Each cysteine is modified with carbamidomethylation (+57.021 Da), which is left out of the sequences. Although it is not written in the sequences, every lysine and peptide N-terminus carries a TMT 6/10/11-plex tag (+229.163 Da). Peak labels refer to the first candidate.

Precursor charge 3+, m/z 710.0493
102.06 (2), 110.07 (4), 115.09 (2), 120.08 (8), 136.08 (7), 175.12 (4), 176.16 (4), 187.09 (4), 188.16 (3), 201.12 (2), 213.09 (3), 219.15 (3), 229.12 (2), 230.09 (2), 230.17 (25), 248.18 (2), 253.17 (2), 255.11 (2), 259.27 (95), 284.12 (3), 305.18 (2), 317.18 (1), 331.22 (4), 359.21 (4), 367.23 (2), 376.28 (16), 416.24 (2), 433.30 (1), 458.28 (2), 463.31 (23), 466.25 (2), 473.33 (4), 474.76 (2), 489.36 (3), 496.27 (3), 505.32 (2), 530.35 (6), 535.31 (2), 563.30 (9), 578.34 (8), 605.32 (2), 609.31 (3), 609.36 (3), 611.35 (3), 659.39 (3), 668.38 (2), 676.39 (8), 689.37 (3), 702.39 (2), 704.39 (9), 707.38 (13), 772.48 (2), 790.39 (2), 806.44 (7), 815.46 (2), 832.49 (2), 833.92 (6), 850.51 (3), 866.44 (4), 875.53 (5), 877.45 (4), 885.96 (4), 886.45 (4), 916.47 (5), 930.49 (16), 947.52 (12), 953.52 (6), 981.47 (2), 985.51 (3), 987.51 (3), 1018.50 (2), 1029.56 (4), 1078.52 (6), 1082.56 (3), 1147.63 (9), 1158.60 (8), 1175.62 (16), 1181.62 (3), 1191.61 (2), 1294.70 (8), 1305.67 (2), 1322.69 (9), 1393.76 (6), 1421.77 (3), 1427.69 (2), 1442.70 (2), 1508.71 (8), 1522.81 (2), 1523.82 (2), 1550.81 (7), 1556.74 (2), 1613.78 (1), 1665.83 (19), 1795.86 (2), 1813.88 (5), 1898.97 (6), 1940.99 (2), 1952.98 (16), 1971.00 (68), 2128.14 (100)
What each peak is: {"376.28": "y1+", "463.31": "y2+", "578.34": "y3+", "707.38": "y4+", "806.44": "y5+", "953.52": "y6+", "1082.56": "y7+", "1181.62": "y8+", "359.21": "b1+", "416.24": "b2+", "563.30": "b3+", "676.39": "b4+", "832.49": "b5+", "947.52": "b6+", "1175.62": "b8+", "1322.69": "b9+", "1421.77": "b10+", "1550.81": "b11+", "1665.83": "b12+", "689.37": "y4-H2O+", "815.46": "b5-NH3+", "930.49": "b6-NH3+", "1029.56": "b7-NH3+", "1158.60": "b8-NH3+", "1305.67": "b9-NH3+", "331.22": "a1+", "535.31": "a3+", "1147.63": "a8+", "1294.70": "a9+", "1393.76": "a10+", "1522.81": "a11+", "2128.14": "prec+", "102.06": "imm E", "120.08": "imm F", "230.17": "tag ion", "1523.82": "a11+ isotope"}
Proposed peptide: EGFIRDVEFVEDSK
Match probability: 99%
Modified residues: only the fixed ones
Molecular formula: C90[13C]8H152N20[15N]2O30
Theoretical neutral mass: 2127.1254 Da
Precursor error: +0.3 ppm
Bonds covered: 13 of 13
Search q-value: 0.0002
Protein's organism: Bacillus subtilis
Observed mass: 2127.126 Da

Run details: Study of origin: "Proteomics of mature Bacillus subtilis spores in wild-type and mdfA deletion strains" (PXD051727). Sample from Bacillus subtilis PY79. Sample conditions: strain: PY79; material: mature spores; extract: high pH reversed-phase peptide fraction; fraction: 2. Enzymatic digestion was performed using trypsin. Acquisition instrument: Orbitrap Fusion.